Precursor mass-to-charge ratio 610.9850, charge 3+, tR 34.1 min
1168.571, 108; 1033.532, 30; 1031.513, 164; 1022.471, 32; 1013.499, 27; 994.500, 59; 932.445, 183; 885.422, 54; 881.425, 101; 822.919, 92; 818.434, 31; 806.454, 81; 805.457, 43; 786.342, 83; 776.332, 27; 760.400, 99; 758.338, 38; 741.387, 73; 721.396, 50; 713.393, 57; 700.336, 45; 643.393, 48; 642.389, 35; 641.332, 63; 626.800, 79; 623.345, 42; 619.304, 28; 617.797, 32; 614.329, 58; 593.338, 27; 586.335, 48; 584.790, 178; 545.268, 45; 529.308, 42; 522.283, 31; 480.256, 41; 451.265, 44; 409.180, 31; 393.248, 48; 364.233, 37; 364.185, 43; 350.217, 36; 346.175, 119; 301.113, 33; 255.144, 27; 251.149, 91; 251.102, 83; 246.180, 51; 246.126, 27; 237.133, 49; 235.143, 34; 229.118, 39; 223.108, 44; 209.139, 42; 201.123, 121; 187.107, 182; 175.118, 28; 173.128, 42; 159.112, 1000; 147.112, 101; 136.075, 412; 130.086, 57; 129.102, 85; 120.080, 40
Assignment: SVYSILHVGDHTEFVK (very strong, 99%)
Elemental formula: C84H127N21O25
Calculated monoisotopic mass: 1829.9312 Da
Bond coverage: 10 of 15
Protein match: Nuclear receptor coactivator 2 (NCOA2, Q15596)
Position in protein: 158-173
Species: Homo sapiens
Observed mass: 1829.933 Da
Order taken from the database: S1-V2, S4-I5, G9-D10, H11-E13
Peak annotations: 120.08 -> imm. F | 129.10 -> y1-H2O | 130.09 -> y1-NH3 | 136.08 -> imm. Y | 147.11 -> y1 | 159.11 -> a2 | 173.13 -> int SI-CO | 187.11 -> b2 | 201.12 -> int SI | 209.14 -> int HV-CO | 223.11 -> int YS-CO | 237.13 -> int HV | 246.18 -> y2 | 251.10 -> int YS | 251.15 -> int LH | 346.18 -> int YSI-H2O | 350.22 -> int LHV | 364.19 -> int YSI | 364.23 -> int ILH | 393.25 -> y3 | 409.18 -> int HVGD | 451.27 -> int SILH | 584.79 -> y10(2+) | 641.33 -> y11(2+) | 741.39 -> y13(2+) | 760.40 -> y6 | 822.92 -> y14(2+) | 932.45 -> y8 | 1013.50 -> y9-H2O | 1031.51 -> y9 | 1168.57 -> y10
Probably mixed in: DIIC[+57.0215]QIAYAR [z=2] - 175.12 -> y1 | 229.12 -> b2 | 480.26 -> y4 | 593.34 -> y5 | 721.40 -> y6 | 881.43 -> y7

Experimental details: Organism(s): Homo sapiens. Sample details: strain: Flp-In 293 T-REx; material: cells; genotype: BirA*-GR3KR SUMOylation-deficient glucocorticoid receptor (K277,293,703R), tetracycline-inducible; treatment: dexamethasone; time: 6 h; extract: Strep-Tactin biotin pull-down. Proteolysis: trypsin. The measurements used LTQ Orbitrap Elite as the mass spectrometer and HCD for fragmentation.